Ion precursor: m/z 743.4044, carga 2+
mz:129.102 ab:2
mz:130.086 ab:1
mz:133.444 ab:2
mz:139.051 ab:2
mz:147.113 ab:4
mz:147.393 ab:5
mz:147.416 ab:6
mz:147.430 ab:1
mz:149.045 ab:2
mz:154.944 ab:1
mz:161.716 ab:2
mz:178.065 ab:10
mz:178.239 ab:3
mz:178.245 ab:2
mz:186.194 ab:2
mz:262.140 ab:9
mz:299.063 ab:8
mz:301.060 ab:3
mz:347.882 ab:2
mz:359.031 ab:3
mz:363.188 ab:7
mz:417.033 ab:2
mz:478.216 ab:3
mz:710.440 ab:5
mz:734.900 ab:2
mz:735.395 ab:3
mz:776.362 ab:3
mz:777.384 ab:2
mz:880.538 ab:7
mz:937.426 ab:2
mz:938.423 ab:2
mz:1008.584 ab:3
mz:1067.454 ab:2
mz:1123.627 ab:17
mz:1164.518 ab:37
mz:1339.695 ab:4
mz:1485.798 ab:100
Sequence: VQNRLVGLQDTDK (firm)
Calculated mass: 1484.7947 Da
Matched intensity: 61%
Bonds covered: 6 of 12
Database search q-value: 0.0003
Taxon: Trichoplusia ni
Neutral mass: 1484.794 Da
Fragment ions: y1 = 147.113; y2 = 262.140; y3 = 363.188; y4 = 478.216; b6 = 710.440; b8 = 880.538; b9 = 1008.584; b10 = 1123.627; b12 = 1339.695; y1-H2O = 129.102; y1-NH3 = 130.086; prec-NH3²⁺ = 734.900; prec = 1485.798

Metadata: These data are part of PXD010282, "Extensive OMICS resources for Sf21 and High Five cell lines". Organisms in this study: Spodoptera frugiperda and Trichoplusia ni. Sample conditions: strain: High Five; material: cells; extract: tryptic peptides, high pH reversed-phase prefractionated; method: MaxQuant Andromeda peak list, HCD FTMS. Enzyme used for proteolysis: trypsin. Peaks come from MaxQuant's processed lists, in which most multiply charged fragments are given as 1+.